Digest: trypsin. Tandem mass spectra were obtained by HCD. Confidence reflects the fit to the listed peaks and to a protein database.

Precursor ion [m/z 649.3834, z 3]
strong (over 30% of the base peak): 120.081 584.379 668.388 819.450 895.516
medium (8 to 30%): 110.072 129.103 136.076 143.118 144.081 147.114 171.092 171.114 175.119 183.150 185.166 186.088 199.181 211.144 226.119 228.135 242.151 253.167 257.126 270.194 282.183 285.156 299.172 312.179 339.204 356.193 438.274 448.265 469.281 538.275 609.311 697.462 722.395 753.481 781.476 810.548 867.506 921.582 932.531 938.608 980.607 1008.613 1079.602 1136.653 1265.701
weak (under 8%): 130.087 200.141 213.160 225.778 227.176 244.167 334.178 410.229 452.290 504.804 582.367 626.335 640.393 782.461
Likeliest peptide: VANAIIVSVFLPLAPEHR
How sure: weak, 55%
Close rivals: VANAIIVSVFIPLAPEHR [very weak, 30%]
Peaks accounted for (top candidate):
ion	m/z
y1	175.119
y2	312.179
y4	538.275
y5	609.311
y6	722.395
y7	819.450
y7(2+)	410.229
y8	932.531
y9	1079.602
y11	1265.701
b2	171.114
b3	285.156
b4	356.193
b5	469.281
b6	582.367
a2	143.118
ANA internal	257.126
PLA internal	282.183
NAI internal	299.172
SVF internal	334.178
imm. H	110.072
imm. F	120.081
Probably co-isolated: IRPPGFINLQILPQLVK/3 at m/z 649.40, with y1 147.114, b2 270.194, y5 584.379, b6 668.388, y6 697.462, b7 781.476, y7 810.548, b8 895.516, y8 938.608, b10 1136.653